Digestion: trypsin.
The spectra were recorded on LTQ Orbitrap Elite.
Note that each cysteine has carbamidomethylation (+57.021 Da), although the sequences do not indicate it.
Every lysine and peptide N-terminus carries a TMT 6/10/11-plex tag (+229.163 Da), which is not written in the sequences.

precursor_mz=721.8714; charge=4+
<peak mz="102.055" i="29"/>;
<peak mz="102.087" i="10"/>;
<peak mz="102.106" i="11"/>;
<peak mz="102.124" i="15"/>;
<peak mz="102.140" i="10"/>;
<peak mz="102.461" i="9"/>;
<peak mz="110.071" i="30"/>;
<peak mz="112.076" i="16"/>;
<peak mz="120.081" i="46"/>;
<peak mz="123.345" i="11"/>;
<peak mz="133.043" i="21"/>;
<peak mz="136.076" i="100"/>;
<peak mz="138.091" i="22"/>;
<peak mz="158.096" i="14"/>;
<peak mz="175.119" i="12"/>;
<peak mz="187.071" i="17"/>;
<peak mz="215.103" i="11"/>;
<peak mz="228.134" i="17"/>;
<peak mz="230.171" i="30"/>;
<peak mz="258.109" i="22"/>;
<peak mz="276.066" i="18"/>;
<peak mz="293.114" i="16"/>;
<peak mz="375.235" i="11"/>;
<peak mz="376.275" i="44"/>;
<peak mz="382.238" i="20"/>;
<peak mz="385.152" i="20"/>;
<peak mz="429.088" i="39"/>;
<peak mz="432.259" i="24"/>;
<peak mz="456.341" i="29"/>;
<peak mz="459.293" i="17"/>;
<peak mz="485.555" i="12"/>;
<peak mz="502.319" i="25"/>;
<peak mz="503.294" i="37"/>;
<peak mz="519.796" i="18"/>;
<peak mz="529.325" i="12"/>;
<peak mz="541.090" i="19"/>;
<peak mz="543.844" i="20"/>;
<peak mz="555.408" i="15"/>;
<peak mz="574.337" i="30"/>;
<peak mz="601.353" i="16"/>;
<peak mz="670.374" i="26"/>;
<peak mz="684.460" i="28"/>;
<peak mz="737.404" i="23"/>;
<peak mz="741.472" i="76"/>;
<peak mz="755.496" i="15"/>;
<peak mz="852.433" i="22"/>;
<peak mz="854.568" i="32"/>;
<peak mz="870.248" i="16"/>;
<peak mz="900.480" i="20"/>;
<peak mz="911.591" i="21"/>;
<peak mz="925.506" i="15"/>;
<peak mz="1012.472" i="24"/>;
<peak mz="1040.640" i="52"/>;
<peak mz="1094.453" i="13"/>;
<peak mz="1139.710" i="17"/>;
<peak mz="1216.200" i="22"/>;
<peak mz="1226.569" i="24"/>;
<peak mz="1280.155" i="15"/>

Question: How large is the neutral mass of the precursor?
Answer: Result 2883.456 Da; calc: (m/z − 1.00728) × 4.

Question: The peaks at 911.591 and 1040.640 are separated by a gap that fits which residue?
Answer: Between the peaks lies a gap of 129.049, matching glutamate (E), for which the residue mass is 129.043.

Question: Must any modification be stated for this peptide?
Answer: No modifications to list.

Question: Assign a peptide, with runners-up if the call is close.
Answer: ILVEGIGEVQEYVDVCDYAAGLSR, 99%

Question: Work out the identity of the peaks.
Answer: 175.119: y1; 375.235: y3; 432.259: y4; 503.294: y5; 574.337: y6; 737.404: y7; 852.433: y8; 1012.472: y9; 1226.569: y11; 456.341: b2; 555.408: b3; 684.460: b4; 741.472: b5; 854.568: b6; 911.591: b7; 1040.640: b8; 1139.710: b9; 158.096: y1-NH3; 228.134: int(GIG); 102.055: imm E; 133.043: imm C(cam); 136.076: imm Y; 230.171: whole tag

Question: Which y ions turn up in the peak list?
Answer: y1, y3, y4, y5, y6, y7, y8, y9 and y11.

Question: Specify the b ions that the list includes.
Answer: b2, b3, b4, b5, b6, b7, b8 and b9.

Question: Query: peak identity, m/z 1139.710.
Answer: The m/z 1139.710 peak is b9, meaning the first 9 residues (ILVEGIGEV), charge 1+.